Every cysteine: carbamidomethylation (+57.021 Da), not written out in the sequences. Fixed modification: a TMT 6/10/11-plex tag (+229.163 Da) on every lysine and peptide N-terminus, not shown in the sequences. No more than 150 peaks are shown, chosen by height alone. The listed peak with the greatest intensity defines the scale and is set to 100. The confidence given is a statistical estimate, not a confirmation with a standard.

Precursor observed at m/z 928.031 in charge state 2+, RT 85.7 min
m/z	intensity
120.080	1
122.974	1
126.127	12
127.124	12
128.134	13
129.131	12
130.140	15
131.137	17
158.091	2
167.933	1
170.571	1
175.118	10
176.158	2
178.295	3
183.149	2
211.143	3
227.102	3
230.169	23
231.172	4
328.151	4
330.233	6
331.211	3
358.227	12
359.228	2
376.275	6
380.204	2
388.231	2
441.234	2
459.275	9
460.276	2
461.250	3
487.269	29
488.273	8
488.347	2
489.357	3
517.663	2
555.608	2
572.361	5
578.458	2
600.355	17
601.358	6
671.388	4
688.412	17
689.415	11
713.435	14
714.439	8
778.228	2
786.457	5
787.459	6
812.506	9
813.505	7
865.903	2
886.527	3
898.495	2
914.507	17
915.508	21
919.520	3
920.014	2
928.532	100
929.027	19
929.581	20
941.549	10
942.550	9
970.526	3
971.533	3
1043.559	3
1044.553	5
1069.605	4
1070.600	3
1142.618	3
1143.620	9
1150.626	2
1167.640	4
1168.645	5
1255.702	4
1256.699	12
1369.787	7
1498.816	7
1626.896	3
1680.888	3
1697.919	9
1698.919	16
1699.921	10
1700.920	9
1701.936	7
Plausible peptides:
1. QEILVEPEPLFGVR	99%
Theoretical neutral mass: 1854.0454 Da
Explained intensity: 53%
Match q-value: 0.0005
Species: Mus musculus
Order taken from the database: P7-E8, P9-F11, G12-V13
Explained peaks:
F immonium	120.080
reporter	126.127
reporter	127.124
reporter	128.134
reporter	129.131
reporter	130.140
reporter	131.137
y1-17	158.091
y1	175.118
int(PL-28)	183.149
int(PL)	211.143
int(EP)	227.102
whole tag	230.169
whole tag isotope	231.172
a1	330.233
y3	331.211
b1	358.227
b1 isotope	359.228
a2	459.275
a2 isotope	460.276
y4-17	461.250
b2	487.269
b2 isotope	488.273
a3	572.361
b3	600.355
b3 isotope	601.358
y6-17	671.388
y6	688.412
y6 isotope	689.415
b4	713.435
b4 isotope	714.439
b5	812.506
b5 isotope	813.505
y8	914.507
precursor-17^2+	919.520
precursor-17^2+ isotope	920.014
b6	941.549
b6 isotope	942.550
y9	1043.559
y10	1142.618
b8-17	1150.626
b8	1167.640
b8 isotope	1168.645
y11	1255.702

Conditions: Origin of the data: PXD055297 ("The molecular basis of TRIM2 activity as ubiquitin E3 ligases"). The study's record names Homo sapiens and Mus musculus. The proteins were cleaved with trypsin. Fragmentation method: HCD.